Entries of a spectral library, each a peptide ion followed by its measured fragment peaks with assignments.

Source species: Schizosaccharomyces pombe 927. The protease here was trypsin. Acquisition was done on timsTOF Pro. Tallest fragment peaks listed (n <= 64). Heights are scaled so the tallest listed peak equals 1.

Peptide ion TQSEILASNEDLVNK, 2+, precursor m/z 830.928
230.110: 0.12 (b2)
230.122: 0.07
261.152: 0.12 (y2)
300.117: 0.07 (b3-NH3)
317.142: 0.20 (b3)
328.113: 0.05
330.170: 0.17
360.226: 0.09 (y3)
373.132: 0.04
395.185: 0.05
400.182: 0.04
401.163: 0.06
410.168: 0.06
428.175: 0.34 (b4-H2O)
429.159: 0.12 (b4-NH3)
443.250: 0.09 (int. SEIL)
446.154: 0.06 (int. SNED)
446.187: 0.60 (b4)
458.224: 0.10 (int. QSEI)
473.307: 0.19 (y4)
481.194: 0.05
514.284: 0.09
518.192: 0.05
524.240: 0.07
531.277: 0.20 (a5)
541.263: 0.25 (b5-H2O)
542.251: 0.06 (b5-NH3)
543.245: 0.08
554.280: 0.08
559.243: 0.04
559.270: 0.43 (b5)
560.236: 0.07
587.346: 0.05
588.335: 0.17 (y5)
611.263: 0.04
612.308: 0.05
627.332: 0.05
630.276: 0.09
630.314: 0.07
644.361: 0.05 (a6)
654.342: 0.14 (b6-H2O)
672.356: 0.19 (b6)
700.346: 0.06 (y6-NH3)
708.351: 0.04
717.382: 0.09 (y6)
725.358: 0.04
725.384: 0.08 (b7-H2O)
729.339: 0.08
743.364: 0.04
743.393: 0.14 (b7)
757.361: 0.04
814.411: 0.10
821.916: 0.05 (parent-H2O(2+))
861.420: 0.05
901.420: 0.04 (y8-NH3)
918.455: 0.65 (y8)
956.517: 0.04
989.490: 1.00 (y9)
1072.525: 0.05
1102.574: 0.71 (y10)
1215.663: 0.21 (y11)
1433.728: 0.08
1643.830: 0.29
1662.826: 0.11
Probability correct: 0.99

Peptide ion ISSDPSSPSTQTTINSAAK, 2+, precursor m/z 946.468
289.187: 0.03 (y3)
309.145: 0.03
353.629: 0.06
368.155: 0.03
376.223: 0.06 (y4)
387.146: 0.06
403.184: 0.09 (b4)
403.215: 0.03
474.181: 0.04
490.259: 0.11 (y5)
492.743: 0.04
516.197: 0.03
525.265: 0.04
543.208: 0.11
551.244: 0.03
559.269: 0.02 (a6)
561.303: 0.04 (y11(2+))
562.215: 0.04
587.263: 0.12 (b6)
607.779: 0.03
609.819: 0.11 (y12(2+))
620.272: 0.05
636.294: 0.03
638.274: 0.08
653.338: 0.02 (y13(2+))
653.846: 0.04
656.287: 0.23 (b7-H2O)
672.826: 0.03
674.293: 0.14 (b7)
675.297: 0.16
704.390: 0.09 (y7)
740.277: 0.03
747.405: 0.03
786.363: 0.04
786.533: 0.03
789.412: 0.02
801.489: 0.02
803.904: 0.06
805.440: 0.06 (y8)
861.367: 0.03
874.356: 0.03
882.476: 0.02
885.918: 0.03
888.416: 0.02
889.919: 0.03 (y18(2+))
908.284: 0.04
928.444: 0.04
928.469: 0.06
934.513: 0.04
937.456: 0.07 (parent-H2O(2+))
937.935: 0.04 (parent-NH3(2+))
948.370: 0.02
1015.550: 0.03
1034.540: 0.04 (y10)
1104.561: 0.03 (y11-NH3)
1112.563: 0.03
1113.632: 0.03
1121.578: 0.03 (y11)
1218.635: 0.12 (y12)
1220.618: 0.03
1393.703: 0.03
1489.748: 0.44 (y15)
1875.921: 0.20
1891.921: 1.00 (parent)
Probability correct: 0.99

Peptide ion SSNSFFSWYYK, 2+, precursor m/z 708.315
230.109: 0.24
310.174: 0.41 (y2)
332.119: 0.37
334.154: 0.57
345.602: 0.23
356.126: 0.22
358.133: 0.31 (b4-H2O)
375.144: 0.23
378.162: 0.24
379.137: 0.33
390.178: 0.24
427.157: 0.40
430.172: 0.24
444.199: 0.29
444.212: 0.32
445.189: 0.41
447.207: 0.33 (y6(2+))
447.688: 0.54
460.185: 0.35
467.241: 0.43
473.239: 0.89 (y3)
488.183: 0.26
503.157: 0.22
506.199: 0.28
526.202: 0.44
529.219: 0.41
557.806: 0.49
568.287: 0.21
569.254: 0.27
572.301: 0.44
591.783: 0.38
609.779: 0.31
618.264: 0.26
623.721: 0.33
640.342: 0.32
656.832: 0.26
659.314: 0.64 (y4)
670.277: 0.36 (b6)
673.775: 0.46
674.253: 0.34
674.293: 0.23
687.286: 0.27
689.309: 0.30
699.305: 0.29 (parent-H2O(2+))
699.828: 0.30
721.317: 0.41
734.271: 0.28
746.350: 0.70 (y5)
746.375: 0.34
747.359: 0.70
786.374: 0.30
798.499: 0.23
809.862: 0.26
837.974: 0.24
869.449: 0.28
882.307: 0.21
893.416: 1.00 (y6)
1028.542: 0.24
1042.513: 0.30
1061.450: 0.22
1081.534: 0.26
1127.521: 0.51 (y8)
1128.506: 0.36
1225.549: 0.42
Probability correct: 0.99